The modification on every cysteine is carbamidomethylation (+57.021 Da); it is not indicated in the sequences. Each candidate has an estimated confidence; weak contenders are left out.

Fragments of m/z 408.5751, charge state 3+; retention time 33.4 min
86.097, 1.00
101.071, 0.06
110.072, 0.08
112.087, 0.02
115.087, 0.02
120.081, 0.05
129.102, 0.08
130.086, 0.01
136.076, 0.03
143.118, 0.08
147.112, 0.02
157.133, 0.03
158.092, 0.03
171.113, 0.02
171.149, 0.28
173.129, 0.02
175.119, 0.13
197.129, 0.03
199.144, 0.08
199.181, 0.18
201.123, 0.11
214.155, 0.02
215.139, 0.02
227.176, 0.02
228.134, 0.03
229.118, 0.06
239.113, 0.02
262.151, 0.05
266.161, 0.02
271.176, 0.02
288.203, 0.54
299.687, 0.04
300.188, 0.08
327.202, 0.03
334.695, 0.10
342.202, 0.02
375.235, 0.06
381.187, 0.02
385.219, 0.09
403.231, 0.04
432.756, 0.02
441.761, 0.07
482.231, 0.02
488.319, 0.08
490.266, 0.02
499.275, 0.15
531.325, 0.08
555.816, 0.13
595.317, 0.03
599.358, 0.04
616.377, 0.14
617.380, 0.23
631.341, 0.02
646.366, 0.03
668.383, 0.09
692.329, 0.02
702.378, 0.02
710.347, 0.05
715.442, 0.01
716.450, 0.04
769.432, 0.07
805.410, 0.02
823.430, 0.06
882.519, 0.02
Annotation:
| m/z | ion |
|---|---|
| 175.119 | y(1) |
| 288.203 | y(2) |
| 403.231 | y(3) |
| 531.325 | y(4) |
| 668.383 | y(5) |
| 334.695 | y(5) 2+ |
| 769.432 | y(6) |
| 385.219 | y(6) 2+ |
| 882.519 | y(7) |
| 441.761 | y(7) 2+ |
| 499.275 | y(8) 2+ |
| 555.816 | y(9) 2+ |
| 227.176 | b(2) |
| 342.202 | b(3) |
| 158.092 | y(1)-NH3 |
| 271.176 | y(2)-NH3 |
| 432.756 | y(7)-H2O 2+ |
| 490.266 | y(8)-H2O 2+ |
| 199.181 | a(2) |
| 197.129 | internal LT-H2O |
| 201.123 | internal LD-CO |
| 215.139 | internal LT |
| 229.118 | internal LD |
| 239.113 | internal TH |
| 266.161 | internal HK |
| 381.187 | internal HKD |
| 86.097 | immonium L/I |
| 110.072 | immonium H |
| 112.087 | immonium R-NH3 |
Sequences that fit:
1) ILDLTHKDLR - high, 99%
Mods: none; Elemental formula: C54H94N16O16; Monoisotopic mass: 1222.7034 Da; Share of listed intensity explained: 63%; Cleavages seen: 9 of 9; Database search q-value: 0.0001; Measured neutral mass: 1222.703 Da; Residues the ladder does not order: none
Further peaks fit a co-eluting peptide: VVQILSR, charge 2, m/z 407.76; its peaks: b(2) 199.144, y(2) 262.151, b(3) 327.202, y(3) 375.235, y(4) 488.319, y(5) 616.377, y(6) 715.442

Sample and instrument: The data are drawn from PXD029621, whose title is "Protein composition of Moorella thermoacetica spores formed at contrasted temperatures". Species: Moorella thermoacetica ATCC 39073. Conditions of this sample: strain: ATCC 39073; material: spores; treatment: sporulation at 55 °C; medium: meat liver agar; extract: total spore protein extract. The digesting enzyme was trypsin. Setup: Exactive Plus, HCD.